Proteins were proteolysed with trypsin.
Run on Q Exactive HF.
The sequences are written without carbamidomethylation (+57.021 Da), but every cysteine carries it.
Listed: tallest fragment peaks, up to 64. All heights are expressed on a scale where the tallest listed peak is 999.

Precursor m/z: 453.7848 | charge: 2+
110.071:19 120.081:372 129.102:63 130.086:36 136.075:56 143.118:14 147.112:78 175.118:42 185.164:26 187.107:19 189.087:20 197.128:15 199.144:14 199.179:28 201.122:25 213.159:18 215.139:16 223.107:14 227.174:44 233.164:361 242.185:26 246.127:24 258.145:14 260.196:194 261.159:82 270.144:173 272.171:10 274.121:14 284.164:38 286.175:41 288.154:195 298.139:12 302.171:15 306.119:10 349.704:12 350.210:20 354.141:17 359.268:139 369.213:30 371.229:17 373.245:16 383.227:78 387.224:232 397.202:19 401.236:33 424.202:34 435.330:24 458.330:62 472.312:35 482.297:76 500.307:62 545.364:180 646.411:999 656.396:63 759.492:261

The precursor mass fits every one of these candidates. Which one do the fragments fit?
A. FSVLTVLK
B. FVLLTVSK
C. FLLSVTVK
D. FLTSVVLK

D

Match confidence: secure, 99%
Peak assignments: 120.081: immonium F, 129.102: y1-H2O, 130.086: y1-NH3, 147.112: y1, 185.164: internal-VL-CO, 187.107: internal-SV, 189.087: internal-TS, 197.128: internal-LT-H2O, 199.144: internal-VV, 213.159: internal-VL, 215.139: internal-LT, 233.164: a2, 242.185: y2-H2O, 260.196: y2, 261.159: b2, 270.144: internal-TSV-H2O, 286.175: internal-SVV, 288.154: internal-TSV, 302.171: internal-LTS, 359.268: y3, 387.224: internal-TSVV, 401.236: internal-LTSV, 458.330: y4, 545.364: y5, 646.411: y6, 759.492: y7